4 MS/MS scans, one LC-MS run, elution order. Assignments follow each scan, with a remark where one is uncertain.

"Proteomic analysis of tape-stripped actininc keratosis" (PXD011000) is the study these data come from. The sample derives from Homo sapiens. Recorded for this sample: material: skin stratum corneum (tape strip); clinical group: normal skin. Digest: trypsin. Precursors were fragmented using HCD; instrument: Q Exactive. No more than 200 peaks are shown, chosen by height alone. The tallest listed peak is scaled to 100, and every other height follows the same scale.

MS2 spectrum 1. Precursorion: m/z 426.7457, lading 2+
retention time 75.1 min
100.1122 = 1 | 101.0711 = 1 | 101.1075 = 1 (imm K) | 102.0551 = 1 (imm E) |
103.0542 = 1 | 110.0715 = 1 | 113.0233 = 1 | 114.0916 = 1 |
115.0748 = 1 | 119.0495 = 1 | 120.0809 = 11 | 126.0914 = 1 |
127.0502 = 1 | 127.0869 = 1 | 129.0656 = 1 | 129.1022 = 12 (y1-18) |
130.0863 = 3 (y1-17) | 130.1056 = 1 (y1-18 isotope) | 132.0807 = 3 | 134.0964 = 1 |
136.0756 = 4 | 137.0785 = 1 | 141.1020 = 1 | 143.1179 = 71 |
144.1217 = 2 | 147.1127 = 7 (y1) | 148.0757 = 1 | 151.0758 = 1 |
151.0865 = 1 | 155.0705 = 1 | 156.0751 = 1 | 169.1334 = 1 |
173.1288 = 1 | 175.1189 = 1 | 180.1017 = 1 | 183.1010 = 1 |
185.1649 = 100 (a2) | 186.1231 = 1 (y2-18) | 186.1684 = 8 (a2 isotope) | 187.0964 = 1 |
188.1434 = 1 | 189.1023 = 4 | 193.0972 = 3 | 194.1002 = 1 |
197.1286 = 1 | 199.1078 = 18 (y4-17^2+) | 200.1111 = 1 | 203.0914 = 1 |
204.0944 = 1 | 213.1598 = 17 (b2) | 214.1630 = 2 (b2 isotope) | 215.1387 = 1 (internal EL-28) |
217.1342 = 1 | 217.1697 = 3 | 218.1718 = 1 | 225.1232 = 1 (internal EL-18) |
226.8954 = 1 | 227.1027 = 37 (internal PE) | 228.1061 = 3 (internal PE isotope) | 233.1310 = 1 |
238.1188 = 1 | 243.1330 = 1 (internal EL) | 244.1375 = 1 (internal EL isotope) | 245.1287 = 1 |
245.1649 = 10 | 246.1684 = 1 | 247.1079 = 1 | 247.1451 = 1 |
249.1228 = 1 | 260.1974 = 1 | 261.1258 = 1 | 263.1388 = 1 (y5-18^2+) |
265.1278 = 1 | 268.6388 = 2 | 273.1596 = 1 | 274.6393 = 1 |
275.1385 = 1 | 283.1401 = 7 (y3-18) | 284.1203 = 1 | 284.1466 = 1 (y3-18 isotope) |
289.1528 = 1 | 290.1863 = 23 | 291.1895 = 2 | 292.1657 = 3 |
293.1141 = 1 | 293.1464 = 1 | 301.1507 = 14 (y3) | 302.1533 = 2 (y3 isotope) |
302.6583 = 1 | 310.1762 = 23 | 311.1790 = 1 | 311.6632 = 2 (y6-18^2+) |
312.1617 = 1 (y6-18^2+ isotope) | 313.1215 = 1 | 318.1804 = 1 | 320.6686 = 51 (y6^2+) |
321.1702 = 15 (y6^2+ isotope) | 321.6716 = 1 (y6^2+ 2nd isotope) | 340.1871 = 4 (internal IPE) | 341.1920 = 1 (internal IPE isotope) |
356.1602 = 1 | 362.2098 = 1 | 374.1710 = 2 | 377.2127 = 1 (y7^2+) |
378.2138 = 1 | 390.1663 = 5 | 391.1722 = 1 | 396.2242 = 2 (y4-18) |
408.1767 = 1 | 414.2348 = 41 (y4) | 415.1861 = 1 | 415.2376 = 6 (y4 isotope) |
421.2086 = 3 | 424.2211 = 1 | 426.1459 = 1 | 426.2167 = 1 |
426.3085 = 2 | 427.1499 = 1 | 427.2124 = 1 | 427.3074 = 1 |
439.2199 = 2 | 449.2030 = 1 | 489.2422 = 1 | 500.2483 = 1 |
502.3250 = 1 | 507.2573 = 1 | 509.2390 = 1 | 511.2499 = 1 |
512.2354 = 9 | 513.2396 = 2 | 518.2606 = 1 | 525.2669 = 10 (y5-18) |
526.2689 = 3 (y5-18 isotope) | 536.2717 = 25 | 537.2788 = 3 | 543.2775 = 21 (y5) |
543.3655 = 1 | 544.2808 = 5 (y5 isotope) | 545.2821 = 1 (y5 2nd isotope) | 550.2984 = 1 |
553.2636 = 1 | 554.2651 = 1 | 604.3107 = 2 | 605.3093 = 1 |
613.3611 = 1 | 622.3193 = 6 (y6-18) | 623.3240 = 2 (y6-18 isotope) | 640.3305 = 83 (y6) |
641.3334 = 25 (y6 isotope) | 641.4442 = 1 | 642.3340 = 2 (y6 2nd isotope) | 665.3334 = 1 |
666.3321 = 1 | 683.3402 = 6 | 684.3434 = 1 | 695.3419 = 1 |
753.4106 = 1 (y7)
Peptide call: VIPELN(-17.03)GK (prob. 0.70)

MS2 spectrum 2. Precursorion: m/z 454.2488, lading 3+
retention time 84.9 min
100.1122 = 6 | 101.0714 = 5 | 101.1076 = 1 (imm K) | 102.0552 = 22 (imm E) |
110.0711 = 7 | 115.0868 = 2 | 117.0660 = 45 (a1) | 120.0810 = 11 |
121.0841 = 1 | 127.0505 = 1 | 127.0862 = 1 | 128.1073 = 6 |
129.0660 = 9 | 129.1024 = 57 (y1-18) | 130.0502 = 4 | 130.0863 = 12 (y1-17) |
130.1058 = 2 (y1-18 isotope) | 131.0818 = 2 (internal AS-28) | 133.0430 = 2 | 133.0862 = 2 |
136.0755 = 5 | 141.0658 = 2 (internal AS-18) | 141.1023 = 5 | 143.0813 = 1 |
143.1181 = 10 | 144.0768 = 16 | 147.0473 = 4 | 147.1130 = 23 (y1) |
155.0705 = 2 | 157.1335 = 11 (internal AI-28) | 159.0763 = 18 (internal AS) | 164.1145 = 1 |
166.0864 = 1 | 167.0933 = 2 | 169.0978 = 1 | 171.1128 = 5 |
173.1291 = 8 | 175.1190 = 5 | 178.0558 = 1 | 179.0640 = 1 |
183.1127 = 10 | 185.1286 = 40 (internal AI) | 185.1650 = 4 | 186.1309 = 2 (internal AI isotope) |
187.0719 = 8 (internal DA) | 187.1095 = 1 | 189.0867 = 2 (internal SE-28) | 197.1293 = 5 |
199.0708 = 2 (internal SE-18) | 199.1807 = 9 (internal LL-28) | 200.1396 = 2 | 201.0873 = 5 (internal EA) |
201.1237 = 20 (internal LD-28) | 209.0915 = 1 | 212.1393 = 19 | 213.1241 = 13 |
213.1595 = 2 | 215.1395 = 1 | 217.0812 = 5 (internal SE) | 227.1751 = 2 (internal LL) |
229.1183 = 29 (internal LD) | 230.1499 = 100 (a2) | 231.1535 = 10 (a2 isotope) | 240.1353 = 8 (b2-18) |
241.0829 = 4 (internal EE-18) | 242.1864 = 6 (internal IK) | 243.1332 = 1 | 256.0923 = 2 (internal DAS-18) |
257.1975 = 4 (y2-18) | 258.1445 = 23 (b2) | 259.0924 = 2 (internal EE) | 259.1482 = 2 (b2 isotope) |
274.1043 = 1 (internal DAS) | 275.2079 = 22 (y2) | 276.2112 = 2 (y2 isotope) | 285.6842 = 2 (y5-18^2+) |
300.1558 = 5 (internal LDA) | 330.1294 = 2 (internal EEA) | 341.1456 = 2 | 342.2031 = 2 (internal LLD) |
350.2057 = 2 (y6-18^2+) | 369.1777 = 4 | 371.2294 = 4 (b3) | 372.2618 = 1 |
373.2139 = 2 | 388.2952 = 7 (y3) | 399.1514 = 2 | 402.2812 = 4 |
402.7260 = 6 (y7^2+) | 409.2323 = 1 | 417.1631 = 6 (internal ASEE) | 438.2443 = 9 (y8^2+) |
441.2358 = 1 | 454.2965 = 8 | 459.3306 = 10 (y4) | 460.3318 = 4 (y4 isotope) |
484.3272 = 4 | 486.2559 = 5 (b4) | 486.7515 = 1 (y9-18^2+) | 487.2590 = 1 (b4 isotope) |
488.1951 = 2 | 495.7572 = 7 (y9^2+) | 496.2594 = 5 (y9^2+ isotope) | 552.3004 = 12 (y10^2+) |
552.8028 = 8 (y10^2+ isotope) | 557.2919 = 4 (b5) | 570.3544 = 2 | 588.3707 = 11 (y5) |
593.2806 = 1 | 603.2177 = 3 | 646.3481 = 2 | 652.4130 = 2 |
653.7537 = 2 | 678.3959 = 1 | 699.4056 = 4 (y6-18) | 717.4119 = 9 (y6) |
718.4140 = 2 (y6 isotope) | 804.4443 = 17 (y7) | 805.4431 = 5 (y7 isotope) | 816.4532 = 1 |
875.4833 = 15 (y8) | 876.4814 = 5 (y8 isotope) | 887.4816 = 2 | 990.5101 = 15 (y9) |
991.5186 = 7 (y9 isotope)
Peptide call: (+57.02)-SLLDASEEAIKK (prob. 0.70)

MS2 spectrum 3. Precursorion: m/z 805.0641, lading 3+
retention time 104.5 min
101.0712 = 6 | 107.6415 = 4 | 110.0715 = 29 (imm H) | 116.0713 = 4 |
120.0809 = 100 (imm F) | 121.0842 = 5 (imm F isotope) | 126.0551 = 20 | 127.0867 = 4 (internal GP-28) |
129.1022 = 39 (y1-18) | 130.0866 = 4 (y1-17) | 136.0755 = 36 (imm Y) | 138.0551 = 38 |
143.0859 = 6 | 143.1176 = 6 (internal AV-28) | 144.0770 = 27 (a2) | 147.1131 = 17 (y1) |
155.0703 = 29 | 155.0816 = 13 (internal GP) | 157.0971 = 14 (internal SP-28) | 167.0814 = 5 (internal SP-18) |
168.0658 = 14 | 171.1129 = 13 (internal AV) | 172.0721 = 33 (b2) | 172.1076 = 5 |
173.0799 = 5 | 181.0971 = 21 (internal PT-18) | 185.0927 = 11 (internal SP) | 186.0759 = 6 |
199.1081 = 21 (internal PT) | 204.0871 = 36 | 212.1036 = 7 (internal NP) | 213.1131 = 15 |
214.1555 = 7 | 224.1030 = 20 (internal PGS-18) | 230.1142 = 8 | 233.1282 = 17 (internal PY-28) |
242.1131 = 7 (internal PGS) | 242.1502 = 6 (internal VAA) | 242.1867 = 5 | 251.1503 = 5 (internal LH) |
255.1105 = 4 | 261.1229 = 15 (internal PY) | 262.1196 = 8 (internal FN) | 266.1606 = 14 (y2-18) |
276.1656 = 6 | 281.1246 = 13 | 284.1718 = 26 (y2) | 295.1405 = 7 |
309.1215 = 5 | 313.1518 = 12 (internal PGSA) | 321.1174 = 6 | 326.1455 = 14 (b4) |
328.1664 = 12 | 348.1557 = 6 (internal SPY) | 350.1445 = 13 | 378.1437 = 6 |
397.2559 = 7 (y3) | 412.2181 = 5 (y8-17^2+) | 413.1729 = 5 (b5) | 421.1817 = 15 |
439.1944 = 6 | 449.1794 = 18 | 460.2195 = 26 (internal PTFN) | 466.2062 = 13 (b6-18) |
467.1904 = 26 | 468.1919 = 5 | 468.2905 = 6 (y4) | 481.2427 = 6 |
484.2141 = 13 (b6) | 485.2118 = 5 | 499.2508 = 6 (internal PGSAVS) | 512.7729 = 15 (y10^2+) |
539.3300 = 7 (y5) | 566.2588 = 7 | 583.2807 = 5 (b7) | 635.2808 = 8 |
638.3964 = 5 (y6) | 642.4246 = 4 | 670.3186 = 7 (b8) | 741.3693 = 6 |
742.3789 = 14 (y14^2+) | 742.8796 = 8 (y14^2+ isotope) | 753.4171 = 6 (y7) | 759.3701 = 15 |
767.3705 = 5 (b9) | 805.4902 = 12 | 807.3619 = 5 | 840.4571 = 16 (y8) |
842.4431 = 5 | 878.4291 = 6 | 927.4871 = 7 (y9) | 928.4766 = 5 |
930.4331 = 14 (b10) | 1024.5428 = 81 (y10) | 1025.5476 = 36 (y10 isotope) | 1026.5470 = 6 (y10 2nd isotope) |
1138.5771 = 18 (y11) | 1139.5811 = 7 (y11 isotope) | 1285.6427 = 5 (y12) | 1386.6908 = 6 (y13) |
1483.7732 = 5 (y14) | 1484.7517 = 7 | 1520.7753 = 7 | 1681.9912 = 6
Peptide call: (+57.02)-GGPGSAVSPYPTFNPSSDVAALHK (prob. 0.75)

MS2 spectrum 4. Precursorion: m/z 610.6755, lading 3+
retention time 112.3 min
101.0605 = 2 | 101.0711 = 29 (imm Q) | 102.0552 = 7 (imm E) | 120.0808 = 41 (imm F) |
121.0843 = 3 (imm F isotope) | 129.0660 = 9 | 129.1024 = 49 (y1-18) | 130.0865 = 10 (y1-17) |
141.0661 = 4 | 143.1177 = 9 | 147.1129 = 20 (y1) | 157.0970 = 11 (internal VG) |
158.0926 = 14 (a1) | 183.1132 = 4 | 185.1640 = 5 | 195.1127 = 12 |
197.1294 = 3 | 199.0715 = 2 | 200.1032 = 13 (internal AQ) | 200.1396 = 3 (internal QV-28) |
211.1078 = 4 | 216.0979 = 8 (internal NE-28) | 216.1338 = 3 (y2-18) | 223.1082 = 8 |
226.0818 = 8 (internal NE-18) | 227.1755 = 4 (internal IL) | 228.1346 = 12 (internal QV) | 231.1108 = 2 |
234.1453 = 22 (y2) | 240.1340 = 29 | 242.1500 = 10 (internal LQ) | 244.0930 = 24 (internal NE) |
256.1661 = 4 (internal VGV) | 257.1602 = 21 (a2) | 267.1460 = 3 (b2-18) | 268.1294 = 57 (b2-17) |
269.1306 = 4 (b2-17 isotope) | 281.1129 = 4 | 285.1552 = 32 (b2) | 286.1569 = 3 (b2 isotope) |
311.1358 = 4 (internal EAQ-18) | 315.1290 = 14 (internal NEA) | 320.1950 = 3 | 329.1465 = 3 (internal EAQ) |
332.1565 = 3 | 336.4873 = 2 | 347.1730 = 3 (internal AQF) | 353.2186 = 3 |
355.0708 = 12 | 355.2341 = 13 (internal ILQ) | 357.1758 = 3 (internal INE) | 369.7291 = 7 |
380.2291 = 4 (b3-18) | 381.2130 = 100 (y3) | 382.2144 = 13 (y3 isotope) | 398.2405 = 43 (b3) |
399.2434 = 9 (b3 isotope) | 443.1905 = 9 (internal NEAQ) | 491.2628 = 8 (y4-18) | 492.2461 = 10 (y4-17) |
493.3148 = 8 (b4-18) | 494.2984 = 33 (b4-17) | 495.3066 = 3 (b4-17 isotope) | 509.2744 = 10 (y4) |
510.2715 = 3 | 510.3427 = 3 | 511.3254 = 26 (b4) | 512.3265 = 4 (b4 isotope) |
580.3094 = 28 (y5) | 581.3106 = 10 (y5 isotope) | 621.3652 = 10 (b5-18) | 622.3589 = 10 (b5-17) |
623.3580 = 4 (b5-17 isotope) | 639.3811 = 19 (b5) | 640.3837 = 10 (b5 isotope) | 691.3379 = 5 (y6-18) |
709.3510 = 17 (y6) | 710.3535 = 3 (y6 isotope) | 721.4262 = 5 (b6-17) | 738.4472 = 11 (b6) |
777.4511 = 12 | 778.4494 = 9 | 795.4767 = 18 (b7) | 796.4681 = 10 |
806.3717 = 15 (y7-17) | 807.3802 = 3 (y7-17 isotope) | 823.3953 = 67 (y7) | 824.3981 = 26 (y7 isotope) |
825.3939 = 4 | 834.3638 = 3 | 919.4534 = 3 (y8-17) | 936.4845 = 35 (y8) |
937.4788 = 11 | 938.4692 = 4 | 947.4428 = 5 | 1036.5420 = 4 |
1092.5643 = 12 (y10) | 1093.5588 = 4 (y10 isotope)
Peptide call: (+57.02)-QVILQVGVINEAQFSK (prob. 0.40)